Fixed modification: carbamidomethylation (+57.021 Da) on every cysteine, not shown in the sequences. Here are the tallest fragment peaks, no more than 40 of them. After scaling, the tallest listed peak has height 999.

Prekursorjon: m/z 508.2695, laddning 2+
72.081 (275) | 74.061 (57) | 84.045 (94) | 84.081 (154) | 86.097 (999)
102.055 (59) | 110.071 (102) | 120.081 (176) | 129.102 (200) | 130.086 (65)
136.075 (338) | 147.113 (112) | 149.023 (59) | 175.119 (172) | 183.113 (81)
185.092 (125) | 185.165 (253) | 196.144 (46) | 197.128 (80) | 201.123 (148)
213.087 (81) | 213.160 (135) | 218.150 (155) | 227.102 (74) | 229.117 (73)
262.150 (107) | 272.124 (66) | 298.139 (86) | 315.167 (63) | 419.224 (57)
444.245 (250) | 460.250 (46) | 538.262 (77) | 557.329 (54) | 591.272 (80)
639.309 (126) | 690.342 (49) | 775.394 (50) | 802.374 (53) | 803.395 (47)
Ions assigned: 147.113 [y1], 218.150 [y2], 444.245 [y4], 557.329 [y5], 229.117 [b2], 129.102 [y1-18], 130.086 [y1-17], 201.123 [a2], 298.139 [int. PEA], 74.061 [immonium T], 84.045 [immonium E-18], 84.081 [immonium K-17], 86.097 [immonium L/I], 102.055 [immonium E]
Proposed sequence: LDTELPEAK, near certain
Mods: none; Error: +1.1 ppm; Matched intensity: 47%; From protein: Asparagine--tRNA ligase, cytoplasmic (G4LWW1); Protein's organism: Schistosoma mansoni; Measured neutral mass: 1014.524 Da

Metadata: Sample organism: Schistosoma mansoni. The sample: material: male posterior third (back end); time: adult, 45 days after mouse infection; sex: male. Cleavage enzyme: trypsin.